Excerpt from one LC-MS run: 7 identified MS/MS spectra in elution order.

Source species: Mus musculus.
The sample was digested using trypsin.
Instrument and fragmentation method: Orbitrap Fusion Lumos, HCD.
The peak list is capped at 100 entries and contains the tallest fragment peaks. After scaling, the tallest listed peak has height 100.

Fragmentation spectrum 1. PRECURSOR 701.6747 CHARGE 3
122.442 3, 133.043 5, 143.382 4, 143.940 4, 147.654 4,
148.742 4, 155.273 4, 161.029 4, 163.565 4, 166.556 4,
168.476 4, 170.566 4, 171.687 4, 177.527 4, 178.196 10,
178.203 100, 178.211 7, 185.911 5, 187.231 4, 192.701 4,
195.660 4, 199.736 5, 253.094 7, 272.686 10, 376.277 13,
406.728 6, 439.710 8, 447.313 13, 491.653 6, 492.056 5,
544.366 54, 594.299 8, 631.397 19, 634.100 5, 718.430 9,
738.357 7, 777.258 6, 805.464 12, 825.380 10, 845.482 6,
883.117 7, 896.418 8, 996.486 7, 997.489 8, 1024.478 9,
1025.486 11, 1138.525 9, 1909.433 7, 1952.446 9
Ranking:
- RPPQDGSSAQNC(cam)SSSPAK(tmt) [0.99]
Monoisotopic mass: 2102.0014 Da
Protein's organism: Mus musculus
Precursor neutral mass: 2102.002 Da
Peak annotations: 133.043: immonium C(cam), 272.686: y3 2+, 376.277: y1, 439.710: b9-H2O 2+, 447.313: y2, 544.366: y3, 594.299: b5, 631.397: y4, 718.430: y5, 738.357: b7, 805.464: y6, 825.380: b8, 896.418: b9, 996.486: a10, 997.489: a10 iso1, 1024.478: b10, 1025.486: b10 iso1, 1138.525: b11

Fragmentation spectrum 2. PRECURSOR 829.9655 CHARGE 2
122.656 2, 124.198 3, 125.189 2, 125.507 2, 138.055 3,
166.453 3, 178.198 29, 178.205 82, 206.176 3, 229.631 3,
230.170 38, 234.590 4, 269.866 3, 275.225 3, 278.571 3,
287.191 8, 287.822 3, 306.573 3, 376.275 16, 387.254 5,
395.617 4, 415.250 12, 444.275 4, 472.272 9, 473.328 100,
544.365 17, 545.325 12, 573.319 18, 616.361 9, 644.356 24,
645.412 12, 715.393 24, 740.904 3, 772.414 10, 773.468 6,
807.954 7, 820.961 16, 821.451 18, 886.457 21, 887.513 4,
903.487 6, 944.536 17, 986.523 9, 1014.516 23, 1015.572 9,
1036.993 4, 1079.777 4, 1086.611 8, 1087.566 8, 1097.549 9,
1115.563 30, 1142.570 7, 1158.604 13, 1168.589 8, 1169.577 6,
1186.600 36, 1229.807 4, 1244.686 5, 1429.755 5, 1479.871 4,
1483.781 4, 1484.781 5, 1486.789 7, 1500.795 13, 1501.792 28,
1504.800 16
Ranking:
- (tmt)-GQGTAAGNQTAPK(tmt) [0.99]
Monoisotopic mass: 1657.9153 Da
Protein's organism: Mus musculus
Precursor neutral mass: 1657.916 Da
Peak annotations: 230.170: intact tag, 287.191: b1, 376.275: y1, 387.254: a2, 415.250: b2, 444.275: a3, 472.272: b3, 473.328: y2, 544.365: y3, 545.325: a4, 573.319: b4, 616.361: a5, 644.356: b5, 645.412: y4, 715.393: b6, 772.414: b7, 773.468: y5, 820.961: parent-H2O 2+, 821.451: parent-NH3 2+, 886.457: b8, 887.513: y6, 944.536: y7, 986.523: a9, 1014.516: b9, 1015.572: y8, 1086.611: y9, 1087.566: a10, 1097.549: b10-H2O, 1115.563: b10, 1158.604: a11, 1168.589: b11-H2O, 1169.577: b11-NH3, 1186.600: b11, 1244.686: y11

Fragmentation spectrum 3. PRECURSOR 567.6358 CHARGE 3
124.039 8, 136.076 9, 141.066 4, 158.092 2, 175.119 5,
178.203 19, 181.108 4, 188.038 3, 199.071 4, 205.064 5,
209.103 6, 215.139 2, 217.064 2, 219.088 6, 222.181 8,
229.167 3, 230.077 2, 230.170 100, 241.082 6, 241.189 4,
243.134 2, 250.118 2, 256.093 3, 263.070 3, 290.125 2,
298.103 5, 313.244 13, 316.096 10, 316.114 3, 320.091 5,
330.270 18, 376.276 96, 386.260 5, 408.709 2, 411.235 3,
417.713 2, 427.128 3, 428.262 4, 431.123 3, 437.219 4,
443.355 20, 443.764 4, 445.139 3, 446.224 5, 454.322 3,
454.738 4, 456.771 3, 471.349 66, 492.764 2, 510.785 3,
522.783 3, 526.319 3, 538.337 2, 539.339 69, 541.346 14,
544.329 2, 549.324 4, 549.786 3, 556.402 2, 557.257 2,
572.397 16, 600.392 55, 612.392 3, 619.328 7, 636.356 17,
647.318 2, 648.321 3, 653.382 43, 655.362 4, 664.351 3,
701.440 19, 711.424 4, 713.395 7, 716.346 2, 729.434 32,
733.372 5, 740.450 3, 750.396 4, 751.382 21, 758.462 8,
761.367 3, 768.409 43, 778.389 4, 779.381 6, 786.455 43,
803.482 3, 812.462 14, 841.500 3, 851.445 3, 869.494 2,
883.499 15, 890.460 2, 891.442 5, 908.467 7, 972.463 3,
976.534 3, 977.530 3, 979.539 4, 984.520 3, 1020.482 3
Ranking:
- K(tmt)LEEGM(ox)DNYK(tmt) [0.95]
Monoisotopic mass: 1699.8857 Da
Protein's organism: Mus musculus
Precursor neutral mass: 1699.886 Da
Peak annotations: 136.076: immonium Y, 205.064: GM(ox) internal, 215.139: LE-CO internal, 230.077: DN internal, 230.170: intact tag, 243.134: LE internal, 263.070: M(ox)D internal, 298.103: EEG-H2O internal, 316.114: EEG internal, 320.091: GM(ox)D internal, 330.270: a1, 376.276: y1, 443.355: a2, 454.322: b2-NH3, 471.349: b2, 539.339: y2, 572.397: a3, 600.392: b3, 636.356: y3-NH3, 653.382: y3, 701.440: a4, 711.424: b4-H2O, 729.434: b4, 750.396: y4-H2O, 751.382: y4-NH3, 758.462: a5, 768.409: y4, 786.455: b5, 851.445: y5-CH4SO, 869.494: b6-CH4SO, 908.467: y6-CH4SO, 972.463: y6, 984.520: b7-CH4SO

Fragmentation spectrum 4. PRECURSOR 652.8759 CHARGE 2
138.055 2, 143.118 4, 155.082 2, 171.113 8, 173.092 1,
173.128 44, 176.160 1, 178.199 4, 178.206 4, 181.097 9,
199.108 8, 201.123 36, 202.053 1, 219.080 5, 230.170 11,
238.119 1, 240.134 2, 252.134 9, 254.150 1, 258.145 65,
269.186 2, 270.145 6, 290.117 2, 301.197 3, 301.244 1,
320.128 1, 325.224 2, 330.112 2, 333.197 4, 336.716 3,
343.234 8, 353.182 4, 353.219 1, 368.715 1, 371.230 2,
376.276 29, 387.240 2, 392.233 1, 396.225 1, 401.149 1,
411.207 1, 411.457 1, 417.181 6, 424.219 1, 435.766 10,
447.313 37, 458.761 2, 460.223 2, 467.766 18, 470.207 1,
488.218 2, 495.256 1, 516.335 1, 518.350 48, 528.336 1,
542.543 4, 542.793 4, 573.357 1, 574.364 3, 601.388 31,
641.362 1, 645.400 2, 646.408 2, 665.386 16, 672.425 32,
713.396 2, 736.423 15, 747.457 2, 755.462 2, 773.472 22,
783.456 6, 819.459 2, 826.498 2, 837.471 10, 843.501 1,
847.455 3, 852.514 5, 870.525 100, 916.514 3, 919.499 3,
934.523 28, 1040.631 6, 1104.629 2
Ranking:
- TVGLPTAM(ox)AAK(tmt) [0.99]
Monoisotopic mass: 1303.7373 Da
Protein's organism: Mus musculus
Precursor neutral mass: 1303.737 Da
Peak annotations: 143.118: GL-CO internal, 155.082: TA-H2O internal, 171.113: GL internal, 173.092: TA internal, 173.128: a2, 181.097: PT-H2O internal, 199.108: PT internal, 201.123: b2, 219.080: AM(ox) internal, 230.170: intact tag, 240.134: b3-H2O, 252.134: PTA-H2O internal, 258.145: b3, 270.145: PTA internal, 290.117: AM(ox)A internal, 320.128: TAM(ox) internal, 336.716: y5-CH4SO 2+, 343.234: a4, 353.219: b4-H2O, 368.715: y5 2+, 371.230: b4, 376.276: y1, 417.181: PTAM(ox) internal, 435.766: y7-CH4SO 2+, 447.313: y2, 458.761: y7-H2O 2+, 467.766: y7 2+, 488.218: PTAM(ox)A internal, 518.350: y3, 601.388: y4-CH4SO, 665.386: y4, 672.425: y5-CH4SO, 736.423: y5, 773.472: y6-CH4SO, 819.459: y6-H2O, 837.471: y6, 870.525: y7-CH4SO, 916.514: y7-H2O, 934.523: y7, 1040.631: y9-CH4SO, 1104.629: y9

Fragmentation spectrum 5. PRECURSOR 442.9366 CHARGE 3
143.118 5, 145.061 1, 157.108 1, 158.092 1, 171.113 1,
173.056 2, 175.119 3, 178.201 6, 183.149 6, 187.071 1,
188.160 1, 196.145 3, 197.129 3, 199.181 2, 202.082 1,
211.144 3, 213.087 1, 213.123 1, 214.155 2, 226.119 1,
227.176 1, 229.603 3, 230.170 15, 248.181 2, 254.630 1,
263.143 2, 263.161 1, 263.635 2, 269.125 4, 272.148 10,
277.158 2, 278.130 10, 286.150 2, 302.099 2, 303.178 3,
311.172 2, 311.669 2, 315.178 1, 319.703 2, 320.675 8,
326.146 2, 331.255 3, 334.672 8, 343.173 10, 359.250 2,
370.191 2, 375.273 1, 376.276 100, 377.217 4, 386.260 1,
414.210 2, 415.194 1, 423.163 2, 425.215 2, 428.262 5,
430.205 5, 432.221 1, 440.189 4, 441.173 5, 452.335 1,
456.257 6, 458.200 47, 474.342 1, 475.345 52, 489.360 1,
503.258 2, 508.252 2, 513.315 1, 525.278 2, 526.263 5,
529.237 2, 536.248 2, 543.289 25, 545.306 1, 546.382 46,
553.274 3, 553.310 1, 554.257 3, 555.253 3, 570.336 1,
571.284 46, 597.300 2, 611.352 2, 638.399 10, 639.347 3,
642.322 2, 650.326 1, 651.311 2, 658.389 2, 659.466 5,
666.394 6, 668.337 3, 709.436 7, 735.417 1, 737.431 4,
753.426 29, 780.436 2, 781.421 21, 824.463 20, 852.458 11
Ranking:
- DGERLPLAVK(tmt) [0.99]
Monoisotopic mass: 1325.7870 Da
Protein's organism: Mus musculus
Precursor neutral mass: 1325.788 Da
Peak annotations: 143.118: AV-CO internal, 145.061: a2, 171.113: AV internal, 173.056: b2, 183.149: LP-CO internal, 187.071: GE internal, 211.144: LP internal, 229.603: b4 2+, 230.170: intact tag, 286.150: ER internal, 302.099: b3, 334.672: b6 2+, 343.173: GER internal, 359.250: y1-NH3, 376.276: y1, 430.205: a4, 440.189: b4-H2O, 441.173: b4-NH3, 456.257: GERL internal, 458.200: b4, 475.345: y2, 543.289: a5, 546.382: y3, 553.274: b5-H2O, 554.257: b5-NH3, 571.284: b5, 650.326: b6-H2O, 651.311: b6-NH3, 659.466: y4, 668.337: b6, 753.426: a7, 781.421: b7, 824.463: a8, 852.458: b8

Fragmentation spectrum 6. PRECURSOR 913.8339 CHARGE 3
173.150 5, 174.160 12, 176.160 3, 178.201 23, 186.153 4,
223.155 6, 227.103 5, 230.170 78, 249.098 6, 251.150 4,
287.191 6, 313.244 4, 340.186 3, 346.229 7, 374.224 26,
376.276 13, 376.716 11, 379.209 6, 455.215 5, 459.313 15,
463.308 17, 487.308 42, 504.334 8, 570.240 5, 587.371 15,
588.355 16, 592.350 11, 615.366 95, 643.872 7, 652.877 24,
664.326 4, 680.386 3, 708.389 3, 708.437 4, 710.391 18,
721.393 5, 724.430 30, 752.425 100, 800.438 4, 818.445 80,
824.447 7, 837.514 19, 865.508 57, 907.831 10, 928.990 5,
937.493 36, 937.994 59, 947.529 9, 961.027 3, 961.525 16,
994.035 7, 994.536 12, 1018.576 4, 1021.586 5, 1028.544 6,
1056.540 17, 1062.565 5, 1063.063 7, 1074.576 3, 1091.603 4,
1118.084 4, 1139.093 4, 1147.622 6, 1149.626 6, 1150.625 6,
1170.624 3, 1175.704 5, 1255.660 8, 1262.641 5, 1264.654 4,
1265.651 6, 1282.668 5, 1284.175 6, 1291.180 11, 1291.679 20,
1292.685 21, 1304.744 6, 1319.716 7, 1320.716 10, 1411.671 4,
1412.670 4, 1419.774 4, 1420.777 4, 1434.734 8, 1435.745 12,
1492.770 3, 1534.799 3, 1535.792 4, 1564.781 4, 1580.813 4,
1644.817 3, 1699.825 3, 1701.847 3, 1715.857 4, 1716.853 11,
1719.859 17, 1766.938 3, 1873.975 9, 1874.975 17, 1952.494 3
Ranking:
- (tmt)-GSIQHLPELDDEK(tmt)PEESK(tmt) as its M+1 isotope [0.99]
Monoisotopic mass: 2737.4743 Da
Protein's organism: Mus musculus
Precursor neutral mass: 2738.480 Da (M+1 peak)
Peak annotations: 223.155: y2-H2O 2+, 227.103: PE internal, 230.170: intact tag, 251.150: HL internal, 287.191: b1, 340.186: LPE internal, 346.229: a2, 374.224: b2, 376.276: y1, 376.716: b5 2+, 379.209: IQH internal, 455.215: PELD internal, 459.313: a3, 463.308: y2, 487.308: b3, 570.240: PELDD internal, 587.371: a4, 588.355: y6 2+, 592.350: y3, 615.366: b4, 643.872: y7-H2O 2+, 652.877: y7 2+, 710.391: y8 2+, 721.393: y4, 724.430: a5, 752.425: b5, 800.438: y5-H2O, 818.445: y5, 824.447: y10 2+, 837.514: a6, 865.508: b6, 907.831: parent-NH3 3+, 937.493: y12 2+, 937.994: y12 2+ iso1, 961.027: b13 2+, 961.525: b13 2+ iso1, 994.035: y13 2+, 994.536: y13 2+ iso1, 1062.565: y14 2+, 1063.063: y14 2+ iso1, 1074.576: b8-NH3, 1091.603: b8, 1118.084: y15-NH3 2+, 1175.704: y6, 1304.744: y7, 1319.716: b10, 1320.716: b10 iso1, 1419.774: y8, 1420.777: y8 iso1, 1434.734: b11, 1435.745: b11 iso1, 1534.799: y9, 1535.792: y9 iso1, 1873.975: y12, 1874.975: y12 iso1

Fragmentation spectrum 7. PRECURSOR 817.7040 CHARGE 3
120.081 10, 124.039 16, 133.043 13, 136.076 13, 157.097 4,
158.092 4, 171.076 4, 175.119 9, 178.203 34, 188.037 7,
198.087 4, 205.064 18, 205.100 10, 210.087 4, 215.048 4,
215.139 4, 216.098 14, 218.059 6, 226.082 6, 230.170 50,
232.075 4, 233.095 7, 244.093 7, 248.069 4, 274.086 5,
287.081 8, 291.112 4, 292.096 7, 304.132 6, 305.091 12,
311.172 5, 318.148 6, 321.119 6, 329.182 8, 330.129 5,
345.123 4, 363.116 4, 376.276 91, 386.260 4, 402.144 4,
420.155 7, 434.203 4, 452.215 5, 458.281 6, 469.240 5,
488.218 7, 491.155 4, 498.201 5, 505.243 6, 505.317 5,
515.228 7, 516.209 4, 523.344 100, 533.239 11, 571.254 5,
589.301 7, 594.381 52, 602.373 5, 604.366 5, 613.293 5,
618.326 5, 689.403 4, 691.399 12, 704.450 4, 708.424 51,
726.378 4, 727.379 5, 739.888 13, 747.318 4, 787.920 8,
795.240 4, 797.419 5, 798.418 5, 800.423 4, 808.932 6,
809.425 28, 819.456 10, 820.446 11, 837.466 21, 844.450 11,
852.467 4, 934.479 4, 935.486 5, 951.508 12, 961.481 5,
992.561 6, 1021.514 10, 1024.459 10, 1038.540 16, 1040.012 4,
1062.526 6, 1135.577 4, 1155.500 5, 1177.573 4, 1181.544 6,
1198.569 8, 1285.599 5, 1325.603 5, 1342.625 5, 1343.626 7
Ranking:
- GM(ox)SQLITMAC(cam)GSC(cam)SNENAFK(tmt) [0.99]
Monoisotopic mass: 2450.0901 Da
Protein's organism: Mus musculus
Precursor neutral mass: 2450.090 Da
Peak annotations: 120.081: immonium F, 133.043: immonium C(cam), 198.087: SQ-H2O internal, 205.064: b2, 205.100: TM-CO internal, 215.139: IT internal, 216.098: SQ internal, 218.059: C(cam)G internal, 226.082: NE-H2O internal, 230.170: intact tag, 232.075: AC(cam) internal, 233.095: TM internal, 244.093: NE internal, 248.069: SC(cam) internal, 274.086: b3-H2O, 287.081: C(cam)GS-H2O internal, 292.096: b3, 304.132: TMA internal, 305.091: C(cam)GS internal, 311.172: SQL-H2O internal, 329.182: SQL internal, 363.116: MAC(cam) internal, 376.276: y1, 402.144: b4-H2O, 420.155: b4, 469.240: b5-CH4SO, 491.155: C(cam)SNE internal, 505.243: a5, 515.228: b5-H2O, 516.209: b5-NH3, 523.344: y2, 533.239: b5, 594.381: y3, 691.399: y4-NH3, 708.424: y4, 819.456: y5-H2O, 820.446: y5-NH3, 837.466: y5, 934.479: y6-NH3, 951.508: y6, 1021.514: y7-NH3, 1038.540: y7, 1181.544: y8-NH3, 1198.569: y8, 1285.599: y9, 1325.603: y10-NH3, 1342.625: y10, 1343.626: y10 iso1